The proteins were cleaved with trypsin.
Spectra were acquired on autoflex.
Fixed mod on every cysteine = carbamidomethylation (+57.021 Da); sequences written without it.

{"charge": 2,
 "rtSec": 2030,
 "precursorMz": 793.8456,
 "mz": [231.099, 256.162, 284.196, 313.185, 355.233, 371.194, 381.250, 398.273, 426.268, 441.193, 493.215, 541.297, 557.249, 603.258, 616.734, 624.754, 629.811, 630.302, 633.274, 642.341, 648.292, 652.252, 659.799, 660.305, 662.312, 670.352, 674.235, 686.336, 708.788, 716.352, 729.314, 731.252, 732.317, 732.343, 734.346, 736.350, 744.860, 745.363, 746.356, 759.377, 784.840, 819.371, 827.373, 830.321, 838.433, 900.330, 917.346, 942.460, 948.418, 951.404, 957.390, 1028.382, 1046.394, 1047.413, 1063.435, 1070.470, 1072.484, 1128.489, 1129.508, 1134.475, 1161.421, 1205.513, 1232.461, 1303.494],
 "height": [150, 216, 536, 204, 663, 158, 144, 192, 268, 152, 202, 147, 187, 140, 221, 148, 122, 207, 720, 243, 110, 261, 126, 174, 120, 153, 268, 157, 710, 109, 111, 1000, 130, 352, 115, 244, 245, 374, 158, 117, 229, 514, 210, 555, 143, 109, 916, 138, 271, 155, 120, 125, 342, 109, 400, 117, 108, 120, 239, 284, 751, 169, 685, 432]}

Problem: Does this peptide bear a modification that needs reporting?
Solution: Yes, record phosphorylation on T11 and oxidation on M12.

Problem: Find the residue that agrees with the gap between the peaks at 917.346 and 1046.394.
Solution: A gap of 129.048 fits glutamate (E), residue mass 129.043.

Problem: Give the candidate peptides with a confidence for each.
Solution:
  GILAADESVGT[+79.9663]M[+15.9949]GNR (confidence 0.99)

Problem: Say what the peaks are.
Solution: {"284.196": "b3", "355.233": "b4", "371.194": "int LAAD", "398.273": "a5", "426.268": "b5", "493.215": "y4", "541.297": "b6", "603.258": "y12-H3PO4^2", "616.734": "y11^2", "633.274": "y6-H3PO4", "652.252": "y12^2", "659.799": "y13-H3PO4^2", "660.305": "y13-H3PO4^2 iso1", "674.235": "y5", "708.788": "y13^2", "716.352": "y14-H3PO4^2", "731.252": "y6", "732.343": "y7-H3PO4", "744.860": "precursor-H3PO4^2", "745.363": "precursor-H3PO4^2 iso1", "784.840": "precursor-H2O^2", "819.371": "y8-H3PO4", "830.321": "y7", "838.433": "b9-H2O", "900.330": "y8-NH3", "917.346": "y8", "948.418": "y9-H3PO4", "1028.382": "y9-H2O", "1046.394": "y9", "1063.435": "y10-H3PO4", "1134.475": "y11-H3PO4", "1161.421": "y10", "1205.513": "y12-H3PO4", "1232.461": "y11", "1303.494": "y12"}